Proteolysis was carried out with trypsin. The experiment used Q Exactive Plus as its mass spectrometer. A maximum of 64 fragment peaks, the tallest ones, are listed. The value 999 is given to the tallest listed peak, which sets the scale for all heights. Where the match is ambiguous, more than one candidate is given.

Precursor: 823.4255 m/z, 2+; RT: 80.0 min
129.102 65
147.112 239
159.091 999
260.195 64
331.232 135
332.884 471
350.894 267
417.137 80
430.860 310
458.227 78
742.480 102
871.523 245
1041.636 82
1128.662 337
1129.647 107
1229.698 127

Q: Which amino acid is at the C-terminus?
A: K (lysine).

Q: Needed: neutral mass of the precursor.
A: Neutral mass: 1644.836 Da; formula: (m/z − 1.00728) × 2.

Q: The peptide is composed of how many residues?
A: Peptide length = 15 residues.

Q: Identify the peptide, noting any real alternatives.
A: DDWTSGLEALQVALK (0.99)

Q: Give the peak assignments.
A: 129.102 -> y(1)-H2O, 147.112 -> y(1), 159.091 -> W immonium, 260.195 -> y(2), 331.232 -> y(3), 417.137 -> b(3), 742.480 -> y(7), 871.523 -> y(8), 1041.636 -> y(10), 1128.662 -> y(11), 1229.698 -> y(12)